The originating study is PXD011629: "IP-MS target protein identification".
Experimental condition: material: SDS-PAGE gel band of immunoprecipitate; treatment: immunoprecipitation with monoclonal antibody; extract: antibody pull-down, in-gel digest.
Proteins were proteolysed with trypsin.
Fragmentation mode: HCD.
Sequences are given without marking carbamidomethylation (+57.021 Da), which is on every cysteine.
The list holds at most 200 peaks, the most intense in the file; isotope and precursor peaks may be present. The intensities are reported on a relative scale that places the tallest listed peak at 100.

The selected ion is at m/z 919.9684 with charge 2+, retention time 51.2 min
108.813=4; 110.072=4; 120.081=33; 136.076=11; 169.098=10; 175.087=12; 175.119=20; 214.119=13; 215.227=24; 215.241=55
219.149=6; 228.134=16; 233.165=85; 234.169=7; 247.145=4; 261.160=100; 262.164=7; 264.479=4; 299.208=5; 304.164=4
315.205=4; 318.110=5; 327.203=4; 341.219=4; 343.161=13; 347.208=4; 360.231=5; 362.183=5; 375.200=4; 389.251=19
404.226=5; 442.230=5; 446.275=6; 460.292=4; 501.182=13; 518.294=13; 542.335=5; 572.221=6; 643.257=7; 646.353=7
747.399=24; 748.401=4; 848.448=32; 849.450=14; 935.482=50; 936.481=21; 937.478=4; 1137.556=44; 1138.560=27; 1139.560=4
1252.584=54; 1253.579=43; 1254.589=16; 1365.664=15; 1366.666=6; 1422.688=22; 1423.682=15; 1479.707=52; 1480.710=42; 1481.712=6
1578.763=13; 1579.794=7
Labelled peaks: immonium F 120.081 | y(1)+ 175.119 | internal VGG 214.119 | internal FV-CO 219.149 | internal GGL 228.134 | a(2)+ 233.165 | a(2)+ M+1 234.169 | internal FV 247.145 | b(2)+ 261.160 | b(2)+ M+1 262.164 | internal FVG 304.164 | internal DW(ox) 318.110 | internal VGGL 327.203 | internal GGLD 343.161 | b(3)+ 360.231 | y(3)+ 389.251 | y(4)+ 518.294 | y(5)+ 646.353 | y(6)+ 747.399 | y(6)+ M+1 748.401 | y(7)+ 848.448 | y(7)+ M+1 849.450 | y(8)+ 935.482 | y(8)+ M+1 936.481 | y(8)+ M+2 937.478 | y(9)+ 1137.556 | y(9)+ M+1 1138.560 | y(9)+ M+2 1139.560 | y(10)+ 1252.584 | y(10)+ M+1 1253.579 | y(10)+ M+2 1254.589 | y(11)+ 1365.664 | y(11)+ M+1 1366.666 | y(12)+ 1422.688 | y(12)+ M+1 1423.682 | y(13)+ 1479.707 | y(13)+ M+1 1480.710 | y(13)+ M+2 1481.712
Proposed peptide: LFVGGLDW(ox)STTQETLR (fairly high)
Theoretical neutral mass: 1837.9210 Da | Matched intensity: 80% | Bond coverage: 13 of 15 | Observed mass: 1837.922 Da | Order not fixed by the main ion series: L1-F2, T14-L15